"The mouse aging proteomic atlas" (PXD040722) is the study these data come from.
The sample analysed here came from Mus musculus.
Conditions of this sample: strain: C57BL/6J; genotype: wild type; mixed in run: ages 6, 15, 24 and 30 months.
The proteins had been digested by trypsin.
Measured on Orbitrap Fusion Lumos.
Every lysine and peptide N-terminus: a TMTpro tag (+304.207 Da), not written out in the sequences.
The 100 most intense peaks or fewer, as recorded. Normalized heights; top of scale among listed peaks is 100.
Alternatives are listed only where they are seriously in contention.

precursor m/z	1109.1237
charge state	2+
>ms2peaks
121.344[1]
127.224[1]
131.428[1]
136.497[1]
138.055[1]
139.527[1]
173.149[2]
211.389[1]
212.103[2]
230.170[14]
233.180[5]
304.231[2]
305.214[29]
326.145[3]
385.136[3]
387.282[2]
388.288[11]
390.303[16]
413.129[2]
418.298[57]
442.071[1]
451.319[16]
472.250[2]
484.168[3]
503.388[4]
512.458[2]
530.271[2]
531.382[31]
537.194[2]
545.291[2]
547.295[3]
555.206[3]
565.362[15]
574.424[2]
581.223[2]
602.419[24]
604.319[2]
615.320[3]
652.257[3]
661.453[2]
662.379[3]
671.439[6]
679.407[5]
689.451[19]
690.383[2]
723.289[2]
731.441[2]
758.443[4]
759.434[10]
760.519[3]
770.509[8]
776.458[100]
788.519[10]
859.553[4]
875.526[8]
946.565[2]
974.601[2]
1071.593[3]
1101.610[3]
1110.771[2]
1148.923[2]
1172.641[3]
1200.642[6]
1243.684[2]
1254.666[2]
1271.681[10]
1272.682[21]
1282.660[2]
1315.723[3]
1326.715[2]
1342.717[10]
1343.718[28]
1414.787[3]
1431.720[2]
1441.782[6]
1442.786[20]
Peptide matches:
1) LIASVADD[Dehydrated]EAAVPNNK (prob. 40%)
2) LIASVAD[Dehydrated]DEAAVPNNK (prob. 40%)
3) LIASVADDE[Dehydrated]AAVPNNK (prob. 10%)
Source protein: L-lactate dehydrogenase B chain (Ldhb, P16125)
Position in protein: 8-23
Precursor neutral mass: 2216.233 Da
Assignments for the leading candidate: 451.319 y1, 565.362 y2, 679.407 y3, 776.458 y4, 875.526 y5, 946.565 y6, 418.298 b1, 531.382 b2, 602.419 b3, 689.451 b4, 788.519 b5, 859.553 b6, 1071.593 b8, 1200.642 b9, 1271.681 b10, 1342.717 b11, 1441.782 b12, 662.379 y3-17, 758.443 y4-18, 759.434 y4-17, 671.439 b4-18, 770.509 b5-18, 390.303 a1, 503.388 a2, 574.424 a3, 661.453 a4, 760.519 a5, 1172.641 a9, 1243.684 a10, 212.103 internal PN, 326.145 internal PNN, 413.129 internal ADD[Dehydrated]E, 305.214 intact tag